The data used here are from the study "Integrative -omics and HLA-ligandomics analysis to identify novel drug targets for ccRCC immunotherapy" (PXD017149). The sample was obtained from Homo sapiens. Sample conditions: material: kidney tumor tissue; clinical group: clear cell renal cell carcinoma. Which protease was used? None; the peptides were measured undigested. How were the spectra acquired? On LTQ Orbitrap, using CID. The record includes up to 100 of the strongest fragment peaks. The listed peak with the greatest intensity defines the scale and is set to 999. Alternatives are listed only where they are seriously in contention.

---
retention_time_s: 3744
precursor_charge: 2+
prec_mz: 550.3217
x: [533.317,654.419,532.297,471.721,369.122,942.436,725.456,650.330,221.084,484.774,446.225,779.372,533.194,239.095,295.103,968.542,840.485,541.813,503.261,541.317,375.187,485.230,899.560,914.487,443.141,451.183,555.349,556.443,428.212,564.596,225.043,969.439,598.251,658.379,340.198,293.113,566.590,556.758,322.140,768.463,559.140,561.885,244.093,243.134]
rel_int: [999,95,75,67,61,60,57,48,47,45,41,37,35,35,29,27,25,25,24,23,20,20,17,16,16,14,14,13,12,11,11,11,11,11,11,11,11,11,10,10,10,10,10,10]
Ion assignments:
mz,ion
375.187,y3 +DQL
446.225,y4 +A
658.379,y6 +IV
899.560,y8 +LK
555.349,b5
654.419,b6 +V
725.456,b7 +A
840.485,b8 +D
968.542,b9 +Q
484.774,b9²⁺
243.134,y2-NH3
428.212,y4-H2O
768.463,y7-H2O
541.317,precursor-H2O²⁺
541.813,precursor-NH3²⁺
Leading candidate: AELKIVADQL
Confidence: 99%
Chemical formula: C49H86N12O16 | Error: +0.3 ppm | Share of listed intensity explained: 20% | Bond coverage: 7 of 9 | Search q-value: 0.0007 | Species: Homo sapiens | Stretches of unproven order: A1-E2, L3-K4
Likely interfering peptide: SAYEFYHAL/2 at m/z 550.76, with b3 322.140, y3 340.198, b4 451.183, y4 503.261, b5 598.251, y5 650.330, y6 779.372, y7 942.436